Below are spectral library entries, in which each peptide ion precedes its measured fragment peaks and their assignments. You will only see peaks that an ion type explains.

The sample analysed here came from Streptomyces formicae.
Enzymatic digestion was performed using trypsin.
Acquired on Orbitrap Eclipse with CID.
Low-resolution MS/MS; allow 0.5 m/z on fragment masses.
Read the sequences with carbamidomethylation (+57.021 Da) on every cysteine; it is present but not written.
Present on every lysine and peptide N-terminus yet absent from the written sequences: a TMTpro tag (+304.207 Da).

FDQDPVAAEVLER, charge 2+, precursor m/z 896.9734
424.2  264 = a_1
452.3  543 = b_1
516.3  652 = y_4
567.3  2324 = b_2
695.3  233 = b_3
716.4  370 = y_6
787.5  572 = y_7
810.4  8203 = b_4
811.3  616 = b_4 isotope
888.0  282 = parent-18^2
983.5  10000 = y_9
984.5  1372 = y_9 isotope
1006.5  495 = b_6
1077.5  520 = b_7
1098.5  467 = y_10
1148.5  376 = b_8
1209.6  798 = y_11-17
1210.6  166 = y_11-17 isotope
1226.6  2866 = y_11
1277.6  888 = b_9
1341.7  1332 = y_12
1342.7  185 = y_12 isotope
1376.7  397 = b_10
1489.7  277 = b_11
1618.8  701 = b_12
Reliability: very strong, 99%